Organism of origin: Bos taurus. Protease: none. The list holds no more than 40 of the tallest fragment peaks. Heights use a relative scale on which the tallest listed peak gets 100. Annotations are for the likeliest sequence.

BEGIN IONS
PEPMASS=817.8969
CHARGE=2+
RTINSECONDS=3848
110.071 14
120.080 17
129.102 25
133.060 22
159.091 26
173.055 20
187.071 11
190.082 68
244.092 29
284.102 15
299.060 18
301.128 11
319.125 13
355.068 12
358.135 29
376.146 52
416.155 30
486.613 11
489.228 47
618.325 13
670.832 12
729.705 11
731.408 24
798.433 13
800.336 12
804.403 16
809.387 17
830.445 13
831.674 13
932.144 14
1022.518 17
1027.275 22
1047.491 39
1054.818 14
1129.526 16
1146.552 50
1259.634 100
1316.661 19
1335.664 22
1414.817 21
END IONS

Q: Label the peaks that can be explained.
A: y1 133.060 | y2 190.082 | y3 319.125 | y4 376.146 | y5 489.228 | b2 301.128 | b3 416.155 | b6 804.403 | b8 1047.491 | b9 1146.552 | b10 1259.634 | b11 1316.661 | y2-NH3 173.055 | y4-H2O 358.135 | b2-NH3 284.102 | b9-NH3 1129.526 | p-NH3²⁺ 809.387 | internal GE 187.071 | internal QD 244.092 | imm F 120.080 | imm W 159.091

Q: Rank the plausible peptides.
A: WNDIKFQDVIGEGN
Probability correct: 99%
Alternative assignments: none

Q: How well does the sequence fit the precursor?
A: The calculated m/z is 817.8941, so the error is +3.4 ppm.

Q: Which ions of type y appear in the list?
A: y1, y2, y3, y4 and y5.

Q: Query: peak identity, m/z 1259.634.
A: Peak at m/z 1259.634, assigned b10: the first 10 residues (WNDIKFQDVI), charge 1+.

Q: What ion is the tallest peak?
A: The annotation at m/z 1259.634 is b10, which stands for the first 10 residues (WNDIKFQDVI), charge 1+.